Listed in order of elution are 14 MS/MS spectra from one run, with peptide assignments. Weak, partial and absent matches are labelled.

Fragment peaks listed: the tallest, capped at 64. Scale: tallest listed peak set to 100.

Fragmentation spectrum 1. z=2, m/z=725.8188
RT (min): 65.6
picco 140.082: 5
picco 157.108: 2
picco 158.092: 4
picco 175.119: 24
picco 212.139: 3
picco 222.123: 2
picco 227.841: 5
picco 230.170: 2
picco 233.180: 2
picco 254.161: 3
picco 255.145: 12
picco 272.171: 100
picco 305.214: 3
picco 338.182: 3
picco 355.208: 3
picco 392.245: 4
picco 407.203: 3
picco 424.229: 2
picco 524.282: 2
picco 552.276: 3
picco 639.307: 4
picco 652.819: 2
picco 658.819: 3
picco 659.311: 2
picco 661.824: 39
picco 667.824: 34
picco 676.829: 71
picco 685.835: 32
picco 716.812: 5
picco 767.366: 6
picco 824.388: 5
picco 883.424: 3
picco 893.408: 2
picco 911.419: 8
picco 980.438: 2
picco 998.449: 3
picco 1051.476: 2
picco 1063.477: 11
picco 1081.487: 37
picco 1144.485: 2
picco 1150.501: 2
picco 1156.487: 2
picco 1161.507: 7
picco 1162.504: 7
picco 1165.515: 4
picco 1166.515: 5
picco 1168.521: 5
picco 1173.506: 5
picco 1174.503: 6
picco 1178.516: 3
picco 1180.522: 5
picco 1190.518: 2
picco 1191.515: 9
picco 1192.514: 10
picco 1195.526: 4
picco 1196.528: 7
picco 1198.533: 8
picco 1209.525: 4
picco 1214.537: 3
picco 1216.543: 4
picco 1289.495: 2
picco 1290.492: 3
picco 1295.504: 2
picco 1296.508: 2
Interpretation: [TMTpro]-SC[Carbamidomethyl]SQGSST[Phospho]PR
Chance of being right: 99%
Taxon: Homo sapiens
Neutral mass: 1449.623 Da
Peak annotations:
y1-H2O: 157.108
y1-NH3: 158.092
y1: 175.119
y2-H2O: 254.161
y2-NH3: 255.145
y2: 272.171
whole tag: 305.214
y3-H3PO4: 355.208
b1: 392.245
a2: 524.282
b2: 552.276
b3: 639.307
prec-H3PO4++: 676.829
prec-H2O++: 716.812
b4: 767.366
b5: 824.388
a6: 883.424
b6-H2O: 893.408
b6: 911.419
b7-H2O: 980.438
b7: 998.449
b8-H3PO4: 1081.487

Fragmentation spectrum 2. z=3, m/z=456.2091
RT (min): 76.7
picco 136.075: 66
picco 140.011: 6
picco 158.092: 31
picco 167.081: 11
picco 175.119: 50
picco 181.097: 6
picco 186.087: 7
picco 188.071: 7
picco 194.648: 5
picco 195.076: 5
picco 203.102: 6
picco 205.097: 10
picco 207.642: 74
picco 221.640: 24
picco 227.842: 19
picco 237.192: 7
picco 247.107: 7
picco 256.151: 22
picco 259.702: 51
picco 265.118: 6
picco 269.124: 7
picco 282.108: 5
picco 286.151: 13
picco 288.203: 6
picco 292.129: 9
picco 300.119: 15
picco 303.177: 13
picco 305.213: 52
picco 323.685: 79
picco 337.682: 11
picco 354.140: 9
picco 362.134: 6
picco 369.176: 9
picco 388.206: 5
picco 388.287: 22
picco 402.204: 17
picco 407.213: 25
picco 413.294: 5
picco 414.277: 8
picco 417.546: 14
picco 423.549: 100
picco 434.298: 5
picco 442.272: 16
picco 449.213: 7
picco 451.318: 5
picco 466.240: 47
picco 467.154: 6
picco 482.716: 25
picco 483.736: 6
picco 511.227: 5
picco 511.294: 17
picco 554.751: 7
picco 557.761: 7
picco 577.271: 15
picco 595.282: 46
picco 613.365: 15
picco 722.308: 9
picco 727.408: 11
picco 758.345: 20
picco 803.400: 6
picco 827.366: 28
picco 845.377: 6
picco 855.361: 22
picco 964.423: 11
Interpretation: [TMTpro]-HS[Phospho]YEYQR
Chance of being right: 99%
Taxon: Homo sapiens
Neutral mass: 1365.605 Da
Peak annotations:
Imm-Y: 136.075
y1-NH3: 158.092
y1: 175.119
b1++: 221.640
b2-H3PO4++: 256.151
y2-NH3: 286.151
int. YQ: 292.129
y2: 303.177
whole tag: 305.213
b3-H3PO4++: 337.682
b4-H3PO4++: 402.204
a1: 414.277
prec-H3PO4+++: 423.549
b1: 442.272
y3-NH3: 449.213
y3: 466.240
b5-H3PO4++: 483.736
b2-H3PO4: 511.294
y4-H2O: 577.271
y4: 595.282
y5: 758.345
b4-H3PO4: 803.400
y6-H3PO4: 827.366

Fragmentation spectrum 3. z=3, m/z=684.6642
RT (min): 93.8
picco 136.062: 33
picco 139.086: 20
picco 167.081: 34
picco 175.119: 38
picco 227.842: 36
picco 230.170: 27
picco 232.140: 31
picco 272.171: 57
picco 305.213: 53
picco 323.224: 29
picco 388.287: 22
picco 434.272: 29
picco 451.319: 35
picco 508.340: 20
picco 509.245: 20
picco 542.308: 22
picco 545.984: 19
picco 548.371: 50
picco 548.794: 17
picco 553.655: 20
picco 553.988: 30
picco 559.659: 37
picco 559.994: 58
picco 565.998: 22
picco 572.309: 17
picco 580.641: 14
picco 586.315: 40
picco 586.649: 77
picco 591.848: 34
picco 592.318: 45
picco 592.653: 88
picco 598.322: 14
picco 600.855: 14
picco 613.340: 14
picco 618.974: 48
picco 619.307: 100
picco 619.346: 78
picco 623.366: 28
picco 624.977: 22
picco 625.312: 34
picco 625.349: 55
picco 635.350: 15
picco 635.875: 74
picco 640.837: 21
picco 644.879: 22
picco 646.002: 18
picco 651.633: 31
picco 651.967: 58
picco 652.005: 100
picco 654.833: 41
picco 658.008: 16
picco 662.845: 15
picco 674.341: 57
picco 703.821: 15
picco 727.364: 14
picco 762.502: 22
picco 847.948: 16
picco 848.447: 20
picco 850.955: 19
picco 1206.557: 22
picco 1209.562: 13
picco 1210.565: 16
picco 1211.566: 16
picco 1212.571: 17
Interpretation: [TMTpro]-NEGS[Phospho]PSPRQS[Phospho]PK[TMTpro]
Chance of being right: 98%
Taxon: Homo sapiens
Neutral mass: 2050.971 Da
Peak annotations:
whole tag: 305.213
y1: 451.319
y2: 548.371
y6++: 548.794
y8-H3PO4++: 591.848
y8++: 640.837
prec-H3PO4+++: 652.005
b4-H3PO4: 674.341
b10-H3PO4++: 703.821
b8: 1209.562
b8 isotope: 1210.565
b8 2nd isotope: 1211.566
b8 3rd isotope: 1212.571

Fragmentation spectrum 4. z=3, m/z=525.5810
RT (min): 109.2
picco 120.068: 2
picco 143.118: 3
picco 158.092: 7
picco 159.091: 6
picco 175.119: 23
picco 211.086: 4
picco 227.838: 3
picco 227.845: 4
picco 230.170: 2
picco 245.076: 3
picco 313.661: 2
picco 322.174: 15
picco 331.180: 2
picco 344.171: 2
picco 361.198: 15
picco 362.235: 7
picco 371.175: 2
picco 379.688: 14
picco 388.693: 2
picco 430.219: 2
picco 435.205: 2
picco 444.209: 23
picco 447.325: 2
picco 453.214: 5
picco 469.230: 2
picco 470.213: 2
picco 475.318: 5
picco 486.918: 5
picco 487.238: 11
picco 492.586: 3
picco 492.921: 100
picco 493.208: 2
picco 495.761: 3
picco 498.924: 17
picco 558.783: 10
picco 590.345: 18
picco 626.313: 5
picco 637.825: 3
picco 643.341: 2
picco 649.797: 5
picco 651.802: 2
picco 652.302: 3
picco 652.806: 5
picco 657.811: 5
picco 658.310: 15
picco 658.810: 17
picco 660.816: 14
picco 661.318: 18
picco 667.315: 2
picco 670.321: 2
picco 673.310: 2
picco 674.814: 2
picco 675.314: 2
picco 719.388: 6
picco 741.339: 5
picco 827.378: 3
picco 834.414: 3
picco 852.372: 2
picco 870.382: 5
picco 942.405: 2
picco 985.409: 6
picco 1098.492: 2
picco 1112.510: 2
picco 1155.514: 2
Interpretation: [TMTpro]-GLDEDRGS[Phospho]WR
Chance of being right: 99%
Taxon: Homo sapiens
Neutral mass: 1573.721 Da
Peak annotations:
y1-NH3: 158.092
Imm-W: 159.091
y1: 175.119
int. DE: 245.076
y5-H3PO4++: 322.174
y2-NH3: 344.171
y2: 361.198
b1: 362.235
y6-H3PO4++: 379.688
y3-H3PO4: 430.219
y7-H3PO4++: 444.209
a2: 447.325
b2: 475.318
y4-H3PO4: 487.238
prec-H3PO4+++: 492.921
b6++: 495.761
b8-H3PO4++: 558.783
b3: 590.345
y5-H3PO4: 643.341
b4: 719.388
b5: 834.414

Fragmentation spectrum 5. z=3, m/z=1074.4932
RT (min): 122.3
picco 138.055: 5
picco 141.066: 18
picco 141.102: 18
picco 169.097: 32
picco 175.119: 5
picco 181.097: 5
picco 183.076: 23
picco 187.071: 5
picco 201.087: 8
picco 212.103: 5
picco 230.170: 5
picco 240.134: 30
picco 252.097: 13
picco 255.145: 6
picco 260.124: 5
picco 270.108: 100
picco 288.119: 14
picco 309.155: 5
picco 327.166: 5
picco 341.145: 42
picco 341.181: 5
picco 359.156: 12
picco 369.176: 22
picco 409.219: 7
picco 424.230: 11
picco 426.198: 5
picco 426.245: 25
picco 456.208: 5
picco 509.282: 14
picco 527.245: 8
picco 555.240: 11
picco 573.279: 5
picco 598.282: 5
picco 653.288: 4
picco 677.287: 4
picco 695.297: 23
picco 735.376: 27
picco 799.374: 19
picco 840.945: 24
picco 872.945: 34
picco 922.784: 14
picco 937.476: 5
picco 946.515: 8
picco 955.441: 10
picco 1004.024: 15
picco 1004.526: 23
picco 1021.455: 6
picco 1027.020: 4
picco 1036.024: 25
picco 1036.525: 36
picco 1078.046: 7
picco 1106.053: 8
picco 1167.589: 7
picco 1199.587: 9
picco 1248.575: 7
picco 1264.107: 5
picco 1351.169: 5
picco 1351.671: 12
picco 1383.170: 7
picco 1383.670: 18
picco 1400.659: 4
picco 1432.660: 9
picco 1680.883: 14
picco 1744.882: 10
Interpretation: [Acetyl]-SASAPAAEGEGT[Phospho]PTQPASEK[TMTpro]EPEM[Oxidation]PGPR
Chance of being right: 75%
Runners-up: [Acetyl]-SASAPAAEGEGTPT[Phospho]QPASEK[TMTpro]EPEM[Oxidation]PGPR (15%)
These differ only in where the modification sits.
Taxon: Homo sapiens
Neutral mass: 3220.458 Da
Peak annotations, taking the likeliest candidate:
int. AP-CO: 141.102
int. AP: 169.097
y1: 175.119
b2-H2O: 183.076
int. EG: 187.071
b2: 201.087
int. APA: 240.134
y2-NH3: 255.145
a3: 260.124
b3-H2O: 270.108
b3: 288.119
int. PTQ-H2O: 309.155
int. PTQ: 327.166
b4-H2O: 341.145
b4: 359.156
int. PAAE: 369.176
y4-NH3: 409.219
int. PAAEG: 426.198
y4: 426.245
b5: 456.208
y5-CH4SO: 509.282
b6: 527.245
int. PAAEGE: 555.240
y5: 573.279
b7: 598.282
y7-CH4SO: 735.376
y7: 799.374
y13-CH4SO++: 840.945
y13++: 872.945
int. PASEK[TMTpro]E: 946.515
y16-CH4SO++: 1004.024
y16-CH4SO++ isotope: 1004.526
y16-H2O++: 1027.020
y16++: 1036.024
y16++ isotope: 1036.525
y18-H3PO4++: 1106.053
y24-H3PO4++: 1383.170
y24-H3PO4++ isotope: 1383.670
y13-CH4SO: 1680.883
y13: 1744.882

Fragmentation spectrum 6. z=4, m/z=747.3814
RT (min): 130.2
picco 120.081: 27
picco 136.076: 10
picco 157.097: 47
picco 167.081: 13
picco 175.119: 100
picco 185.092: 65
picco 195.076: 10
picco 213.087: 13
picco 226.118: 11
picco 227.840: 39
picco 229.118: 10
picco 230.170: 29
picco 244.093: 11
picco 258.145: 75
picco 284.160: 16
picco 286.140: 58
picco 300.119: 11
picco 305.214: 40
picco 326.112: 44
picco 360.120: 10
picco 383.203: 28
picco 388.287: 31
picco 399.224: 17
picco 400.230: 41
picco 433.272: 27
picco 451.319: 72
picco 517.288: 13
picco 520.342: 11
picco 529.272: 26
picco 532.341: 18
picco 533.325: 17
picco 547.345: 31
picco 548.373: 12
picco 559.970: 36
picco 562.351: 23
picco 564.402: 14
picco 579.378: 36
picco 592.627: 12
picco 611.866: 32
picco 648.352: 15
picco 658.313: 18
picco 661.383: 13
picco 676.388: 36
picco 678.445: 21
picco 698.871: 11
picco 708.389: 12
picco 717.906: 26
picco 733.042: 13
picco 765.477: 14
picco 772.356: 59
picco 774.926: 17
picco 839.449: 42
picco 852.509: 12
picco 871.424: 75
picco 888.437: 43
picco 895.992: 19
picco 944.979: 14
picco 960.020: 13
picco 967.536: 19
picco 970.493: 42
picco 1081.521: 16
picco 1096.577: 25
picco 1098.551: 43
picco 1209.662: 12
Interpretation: [TMTpro]-QVEK[TMTpro]EET[Phospho]NEIQVVNEEPQR
Chance of being right: 99%
Taxon: Homo sapiens
Neutral mass: 2985.496 Da
Peak annotations:
y1: 175.119
int. PQ: 226.118
int. VE: 229.118
int. NE: 244.093
whole tag: 305.214
y3-NH3: 383.203
y3: 400.230
b1: 433.272
y4: 529.272
b2: 532.341
b4++: 547.345
int. EK[TMTpro]: 562.351
b5++: 611.866
y5: 658.313
b3: 661.383
b6++: 676.388
b7-H3PO4++: 717.906
y6: 772.356
b8-H3PO4++: 774.926
b9-H3PO4++: 839.449
y7: 871.424
b9++: 888.437
b10-H3PO4++: 895.992
b10++: 944.979
b11-H3PO4++: 960.020
y8: 970.493
y9-NH3: 1081.521
y9: 1098.551

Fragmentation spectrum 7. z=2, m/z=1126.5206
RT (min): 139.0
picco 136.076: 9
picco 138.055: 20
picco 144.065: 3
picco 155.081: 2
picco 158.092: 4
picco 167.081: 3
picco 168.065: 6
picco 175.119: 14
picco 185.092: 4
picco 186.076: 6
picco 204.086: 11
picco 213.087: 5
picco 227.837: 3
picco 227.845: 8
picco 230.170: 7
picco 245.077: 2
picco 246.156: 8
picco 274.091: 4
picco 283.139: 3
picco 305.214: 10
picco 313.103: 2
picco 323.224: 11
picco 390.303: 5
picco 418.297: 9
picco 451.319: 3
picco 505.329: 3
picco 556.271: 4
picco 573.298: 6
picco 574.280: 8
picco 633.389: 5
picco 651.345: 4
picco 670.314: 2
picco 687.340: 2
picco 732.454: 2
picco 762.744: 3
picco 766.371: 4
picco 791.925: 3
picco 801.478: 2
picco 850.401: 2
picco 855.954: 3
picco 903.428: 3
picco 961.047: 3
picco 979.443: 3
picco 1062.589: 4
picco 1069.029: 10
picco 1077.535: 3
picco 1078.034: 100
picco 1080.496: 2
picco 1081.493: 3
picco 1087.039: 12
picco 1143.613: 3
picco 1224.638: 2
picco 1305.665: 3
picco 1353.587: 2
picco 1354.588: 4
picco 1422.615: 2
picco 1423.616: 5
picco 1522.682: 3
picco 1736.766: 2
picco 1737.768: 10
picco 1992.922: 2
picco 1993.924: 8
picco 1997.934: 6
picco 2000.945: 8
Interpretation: [TMTpro]-ISQVS[Phospho]SGETEYNPTEAR
Chance of being right: 95%
Taxon: Homo sapiens
Neutral mass: 2251.027 Da
Peak annotations:
Imm-Y: 136.076
y1-NH3: 158.092
y1: 175.119
y2: 246.156
whole tag: 305.214
a1: 390.303
b1: 418.297
b2: 505.329
y5-NH3: 556.271
y5: 573.298
b3: 633.389
y6-NH3: 670.314
y6: 687.340
b4: 732.454
b5-H3PO4: 801.478
y7: 850.401
y8: 979.443
prec-H3PO4++: 1077.535
y9: 1080.496
y12: 1353.587
y12 isotope: 1354.588
y13-H3PO4: 1422.615
y16-H3PO4: 1736.766

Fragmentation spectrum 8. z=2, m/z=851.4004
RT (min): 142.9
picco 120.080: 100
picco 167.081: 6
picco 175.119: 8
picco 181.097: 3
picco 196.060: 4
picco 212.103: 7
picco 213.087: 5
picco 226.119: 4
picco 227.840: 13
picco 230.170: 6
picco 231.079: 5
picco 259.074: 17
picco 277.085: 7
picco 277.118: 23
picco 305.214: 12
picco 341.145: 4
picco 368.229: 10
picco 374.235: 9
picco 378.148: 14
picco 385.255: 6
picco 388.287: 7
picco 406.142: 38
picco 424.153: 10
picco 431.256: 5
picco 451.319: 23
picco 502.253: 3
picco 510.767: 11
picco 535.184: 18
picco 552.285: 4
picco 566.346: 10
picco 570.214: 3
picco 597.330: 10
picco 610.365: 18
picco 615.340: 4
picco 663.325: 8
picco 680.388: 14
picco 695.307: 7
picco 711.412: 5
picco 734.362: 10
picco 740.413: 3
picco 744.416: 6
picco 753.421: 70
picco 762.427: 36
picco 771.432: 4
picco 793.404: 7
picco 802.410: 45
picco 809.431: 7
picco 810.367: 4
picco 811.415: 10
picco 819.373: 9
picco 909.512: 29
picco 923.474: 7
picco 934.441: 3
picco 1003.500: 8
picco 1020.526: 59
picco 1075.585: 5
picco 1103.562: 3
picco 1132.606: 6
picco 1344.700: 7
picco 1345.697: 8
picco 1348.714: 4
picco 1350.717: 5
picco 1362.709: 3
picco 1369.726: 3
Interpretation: [TMTpro]-S[Phospho]GPS[Phospho]PTTPQPLR
Chance of being right: 95%
Taxon: Homo sapiens
Neutral mass: 1700.786 Da
Peak annotations:
y1: 175.119
whole tag: 305.214
y3-NH3: 368.229
y3: 385.255
b2-H3PO4: 431.256
y5: 610.365
b4-H3PO4: 695.307
y6: 711.412
prec-H3PO4++: 802.410
y8: 909.512
y10-H3PO4: 1075.585
y11-H3PO4: 1132.606

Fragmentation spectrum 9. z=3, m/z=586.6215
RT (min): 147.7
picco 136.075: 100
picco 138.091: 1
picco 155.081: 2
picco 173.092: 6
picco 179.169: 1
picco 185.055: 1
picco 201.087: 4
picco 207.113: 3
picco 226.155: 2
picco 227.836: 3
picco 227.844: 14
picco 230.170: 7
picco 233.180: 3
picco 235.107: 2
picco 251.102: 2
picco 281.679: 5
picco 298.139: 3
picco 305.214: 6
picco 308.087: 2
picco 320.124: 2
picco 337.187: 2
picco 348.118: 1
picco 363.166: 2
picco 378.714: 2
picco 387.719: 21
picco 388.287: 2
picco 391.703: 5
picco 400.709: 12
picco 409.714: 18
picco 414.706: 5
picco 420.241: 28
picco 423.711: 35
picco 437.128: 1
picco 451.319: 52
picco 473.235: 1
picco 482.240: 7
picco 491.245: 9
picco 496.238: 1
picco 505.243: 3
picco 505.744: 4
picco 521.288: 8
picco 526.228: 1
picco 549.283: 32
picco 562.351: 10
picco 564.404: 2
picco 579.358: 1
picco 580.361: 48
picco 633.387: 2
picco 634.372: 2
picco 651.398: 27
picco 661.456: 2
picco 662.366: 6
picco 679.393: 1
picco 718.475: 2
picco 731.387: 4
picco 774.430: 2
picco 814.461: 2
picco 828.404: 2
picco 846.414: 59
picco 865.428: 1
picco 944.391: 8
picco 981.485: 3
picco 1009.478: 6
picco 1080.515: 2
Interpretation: [TMTpro]-DELS[Phospho]DYAEK[TMTpro]
Chance of being right: 99%
Taxon: Homo sapiens
Neutral mass: 1756.843 Da
Peak annotations:
Imm-Y: 136.075
int. AE-CO: 173.092
int. AE: 201.087
int. YA-CO: 207.113
int. YA: 235.107
y2-H2O++: 281.679
whole tag: 305.214
b1: 420.241
y1: 451.319
a2: 521.288
b2: 549.283
y2-H2O: 562.351
y2: 580.361
y3-H2O: 633.387
a3: 634.372
y3: 651.398
b3: 662.366
b4-H3PO4: 731.387
y4: 814.461
b5-H3PO4: 846.414
b5: 944.391
b6-H3PO4: 1009.478
b7-H3PO4: 1080.515

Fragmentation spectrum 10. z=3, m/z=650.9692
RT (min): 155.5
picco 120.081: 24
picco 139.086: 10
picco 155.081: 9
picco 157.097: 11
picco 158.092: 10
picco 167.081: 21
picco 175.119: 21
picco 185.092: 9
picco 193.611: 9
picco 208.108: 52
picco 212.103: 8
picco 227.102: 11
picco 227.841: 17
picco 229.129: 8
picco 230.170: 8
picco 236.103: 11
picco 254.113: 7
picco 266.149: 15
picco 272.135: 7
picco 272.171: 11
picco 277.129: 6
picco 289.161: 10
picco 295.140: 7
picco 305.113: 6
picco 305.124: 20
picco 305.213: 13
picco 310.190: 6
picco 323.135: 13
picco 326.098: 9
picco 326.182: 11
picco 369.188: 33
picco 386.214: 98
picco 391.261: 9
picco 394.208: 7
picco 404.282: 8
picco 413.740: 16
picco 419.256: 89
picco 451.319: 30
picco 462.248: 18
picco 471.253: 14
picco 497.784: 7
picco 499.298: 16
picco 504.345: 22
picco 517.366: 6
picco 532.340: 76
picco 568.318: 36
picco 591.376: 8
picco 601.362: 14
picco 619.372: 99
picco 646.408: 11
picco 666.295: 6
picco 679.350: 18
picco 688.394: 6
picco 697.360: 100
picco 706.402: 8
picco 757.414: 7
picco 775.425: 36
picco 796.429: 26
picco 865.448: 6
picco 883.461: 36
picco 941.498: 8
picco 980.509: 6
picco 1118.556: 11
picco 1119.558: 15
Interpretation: [TMTpro]-NISSS[Phospho]PSVES[Phospho]LPGGR
Chance of being right: 98%
Taxon: Homo sapiens
Neutral mass: 1949.886 Da
Peak annotations:
int. PG: 155.081
int. PS-CO: 157.097
y1-NH3: 158.092
int. PS-H2O: 167.081
y1: 175.119
int. PS: 185.092
y4++: 193.611
int. PGG: 212.103
y3-NH3: 272.135
y3: 289.161
whole tag: 305.213
y4-NH3: 369.188
y4: 386.214
a1: 391.261
b1: 419.256
y5: 499.298
a2: 504.345
b2: 532.340
y6-H3PO4: 568.318
a3: 591.376
b3-H2O: 601.362
b3: 619.372
y6: 666.295
b4-H2O: 688.394
y7-H3PO4: 697.360
b4: 706.402
b5-H3PO4: 775.425
y8-H3PO4: 796.429
y9-H3PO4: 883.461
y10-H3PO4: 980.509

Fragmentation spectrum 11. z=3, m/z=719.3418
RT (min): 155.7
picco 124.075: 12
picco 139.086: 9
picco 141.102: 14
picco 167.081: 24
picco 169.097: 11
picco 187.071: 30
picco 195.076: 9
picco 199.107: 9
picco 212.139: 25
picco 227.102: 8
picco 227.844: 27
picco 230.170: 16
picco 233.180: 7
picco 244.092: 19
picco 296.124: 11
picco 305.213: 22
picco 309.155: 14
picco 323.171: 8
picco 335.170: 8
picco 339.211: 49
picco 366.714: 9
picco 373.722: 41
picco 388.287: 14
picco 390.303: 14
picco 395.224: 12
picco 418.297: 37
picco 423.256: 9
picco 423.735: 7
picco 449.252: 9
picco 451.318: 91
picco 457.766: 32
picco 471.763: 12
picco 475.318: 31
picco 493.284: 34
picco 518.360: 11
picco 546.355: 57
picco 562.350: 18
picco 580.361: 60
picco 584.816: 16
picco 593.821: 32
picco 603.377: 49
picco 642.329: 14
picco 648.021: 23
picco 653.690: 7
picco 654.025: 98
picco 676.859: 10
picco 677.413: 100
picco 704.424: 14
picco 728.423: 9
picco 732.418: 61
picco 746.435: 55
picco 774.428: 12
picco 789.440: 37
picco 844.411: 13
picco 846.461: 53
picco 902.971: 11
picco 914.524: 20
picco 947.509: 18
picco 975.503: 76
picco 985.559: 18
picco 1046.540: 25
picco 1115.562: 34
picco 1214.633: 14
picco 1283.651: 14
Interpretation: [TMTpro]-LGAGEGGEAS[Phospho]VS[Phospho]PEK[TMTpro]
Chance of being right: 99%
Taxon: Homo sapiens
Neutral mass: 2155.004 Da
Peak annotations:
int. GE: 187.071
int. PE-CO: 199.107
int. PE: 227.102
int. GEG: 244.092
whole tag: 305.213
y3++: 339.211
y4-H3PO4++: 373.722
a1: 390.303
b1: 418.297
y5-H3PO4++: 423.256
y1: 451.318
b2: 475.318
a3: 518.360
b3: 546.355
y2-H2O: 562.350
y2: 580.361
b4: 603.377
y3: 677.413
a5: 704.424
b5: 732.418
y4-H3PO4: 746.435
b6: 789.440
y4: 844.411
b7: 846.461
a8: 947.509
b8: 975.503
b9: 1046.540
b10-H3PO4: 1115.562
b11-H3PO4: 1214.633

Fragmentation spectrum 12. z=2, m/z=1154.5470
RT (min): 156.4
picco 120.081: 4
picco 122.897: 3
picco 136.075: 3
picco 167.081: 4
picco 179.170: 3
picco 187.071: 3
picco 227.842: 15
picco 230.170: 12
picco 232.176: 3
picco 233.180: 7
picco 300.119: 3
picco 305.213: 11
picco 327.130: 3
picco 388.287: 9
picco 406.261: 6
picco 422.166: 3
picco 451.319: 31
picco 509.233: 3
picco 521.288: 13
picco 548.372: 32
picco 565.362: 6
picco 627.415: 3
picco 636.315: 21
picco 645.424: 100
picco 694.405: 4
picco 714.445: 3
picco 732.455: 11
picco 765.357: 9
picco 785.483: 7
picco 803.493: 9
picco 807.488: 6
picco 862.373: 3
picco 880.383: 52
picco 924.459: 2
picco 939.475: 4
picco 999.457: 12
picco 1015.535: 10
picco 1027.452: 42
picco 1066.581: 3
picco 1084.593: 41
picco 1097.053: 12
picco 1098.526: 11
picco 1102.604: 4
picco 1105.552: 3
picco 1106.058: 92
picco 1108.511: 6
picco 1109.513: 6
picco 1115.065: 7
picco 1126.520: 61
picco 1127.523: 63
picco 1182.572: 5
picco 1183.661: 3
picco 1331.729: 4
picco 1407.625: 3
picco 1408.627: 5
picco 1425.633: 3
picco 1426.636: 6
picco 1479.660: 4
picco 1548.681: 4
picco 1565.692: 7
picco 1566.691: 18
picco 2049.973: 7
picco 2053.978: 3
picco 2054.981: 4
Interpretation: [TMTpro]-TDDEDFVPS[Phospho]DASPPK[TMTpro]
Chance of being right: 85%
Runners-up: [TMTpro]-TDDEDFVPSDAS[Phospho]PPK[TMTpro] (15%)
These differ only in where the modification sits.
Taxon: Homo sapiens
Neutral mass: 2307.079 Da
Peak annotations, taking the likeliest candidate:
Imm-F: 120.081
int. DA: 187.071
whole tag: 305.213
b1: 406.261
y1: 451.319
b2: 521.288
y2: 548.372
y3-H2O: 627.415
b3: 636.315
y3: 645.424
y4-H2O: 714.445
y4: 732.455
b4: 765.357
y5-H2O: 785.483
y5: 803.493
b5-H2O: 862.373
b5: 880.383
a6: 999.457
b6: 1027.452
y8-H3PO4: 1084.593
a7: 1098.526
prec-H3PO4++: 1105.552
b7-H2O: 1108.511
b7-H2O isotope: 1109.513
b7: 1126.520
b7 isotope: 1127.523
y8: 1182.572
y9-H3PO4: 1183.661
b10-H3PO4: 1407.625
b10-H3PO4 isotope: 1408.627
b12-H3PO4: 1565.692

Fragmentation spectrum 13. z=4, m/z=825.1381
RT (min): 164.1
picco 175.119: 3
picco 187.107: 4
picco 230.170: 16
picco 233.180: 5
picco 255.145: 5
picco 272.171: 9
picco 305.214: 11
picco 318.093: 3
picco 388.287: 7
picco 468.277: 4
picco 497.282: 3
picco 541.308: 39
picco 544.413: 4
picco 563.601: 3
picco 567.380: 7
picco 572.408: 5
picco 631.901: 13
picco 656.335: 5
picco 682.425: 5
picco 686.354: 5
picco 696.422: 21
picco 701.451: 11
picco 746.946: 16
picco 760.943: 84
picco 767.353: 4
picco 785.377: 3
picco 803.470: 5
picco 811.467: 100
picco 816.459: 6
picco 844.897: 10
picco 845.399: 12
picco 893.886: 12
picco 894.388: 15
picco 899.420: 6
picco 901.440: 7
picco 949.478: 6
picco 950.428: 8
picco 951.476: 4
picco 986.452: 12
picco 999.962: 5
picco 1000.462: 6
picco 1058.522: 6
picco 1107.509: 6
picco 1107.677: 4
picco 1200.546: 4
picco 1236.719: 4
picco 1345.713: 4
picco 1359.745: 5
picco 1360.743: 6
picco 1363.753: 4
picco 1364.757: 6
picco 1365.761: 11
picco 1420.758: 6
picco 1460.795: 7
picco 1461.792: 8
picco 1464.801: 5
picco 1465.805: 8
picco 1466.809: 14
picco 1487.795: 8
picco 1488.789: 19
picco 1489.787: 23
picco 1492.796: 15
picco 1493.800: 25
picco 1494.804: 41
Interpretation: [TMTpro]-YDS[Phospho]DGDK[TMTpro]SDDLVVDVSNEDPATPR
Chance of being right: 98%
Taxon: Homo sapiens
Neutral mass: 3296.523 Da
Peak annotations:
y1: 175.119
y2-NH3: 255.145
y2: 272.171
whole tag: 305.214
b1: 468.277
y5: 541.308
y6: 656.335
b7-H3PO4++: 686.354
b4-H3PO4: 767.353
y7: 785.377
b10-H3PO4++: 844.897
b10-H3PO4++ isotope: 845.399
b10++: 893.886
b10++ isotope: 894.388
y8: 899.420
b11-H3PO4++: 901.440
b11++: 950.428
y9: 986.452
b12++: 999.962
b12++ isotope: 1000.462
y11: 1200.546

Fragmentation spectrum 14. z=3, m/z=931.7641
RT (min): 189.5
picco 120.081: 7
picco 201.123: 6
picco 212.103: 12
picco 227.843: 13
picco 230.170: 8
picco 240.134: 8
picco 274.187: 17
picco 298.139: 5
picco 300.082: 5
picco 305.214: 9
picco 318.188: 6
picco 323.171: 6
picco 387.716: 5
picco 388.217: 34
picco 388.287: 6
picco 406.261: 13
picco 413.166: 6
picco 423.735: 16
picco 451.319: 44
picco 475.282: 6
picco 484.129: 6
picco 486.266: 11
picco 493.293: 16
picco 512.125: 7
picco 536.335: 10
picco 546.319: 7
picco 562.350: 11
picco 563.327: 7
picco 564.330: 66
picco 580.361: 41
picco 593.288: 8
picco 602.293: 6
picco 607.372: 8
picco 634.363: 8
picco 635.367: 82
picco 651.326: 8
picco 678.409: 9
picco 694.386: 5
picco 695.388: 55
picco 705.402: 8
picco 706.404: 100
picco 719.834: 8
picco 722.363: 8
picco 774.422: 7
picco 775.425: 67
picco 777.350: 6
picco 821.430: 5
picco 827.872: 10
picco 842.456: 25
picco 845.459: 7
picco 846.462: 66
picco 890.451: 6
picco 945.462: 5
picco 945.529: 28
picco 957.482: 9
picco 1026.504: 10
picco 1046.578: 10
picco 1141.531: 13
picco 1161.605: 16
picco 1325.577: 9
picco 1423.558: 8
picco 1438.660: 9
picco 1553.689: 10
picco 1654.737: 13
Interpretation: [TMTpro]-GSSDAVS[Phospho]PDTFTAEVSSDAVPDVR
Chance of being right: 85%
Runners-up: other (15%)
Taxon: Homo sapiens
Neutral mass: 2792.270 Da
Peak annotations:
Imm-F: 120.081
y2: 274.187
whole tag: 305.214
y4: 486.266
b4: 651.326
b5: 722.363
b6: 821.430
b7-H3PO4: 890.451
y9: 945.462

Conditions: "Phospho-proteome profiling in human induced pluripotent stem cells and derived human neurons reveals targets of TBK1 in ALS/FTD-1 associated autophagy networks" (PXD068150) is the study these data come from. This one is from Homo sapiens. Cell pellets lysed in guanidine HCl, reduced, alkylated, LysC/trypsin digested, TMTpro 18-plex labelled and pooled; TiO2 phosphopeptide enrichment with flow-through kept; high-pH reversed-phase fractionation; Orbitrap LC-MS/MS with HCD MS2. Recorded for this sample: method: TMTpro 18-plex, Orbitrap HCD MS2. The protease here was trypsin. Fragment ions were generated by HCD.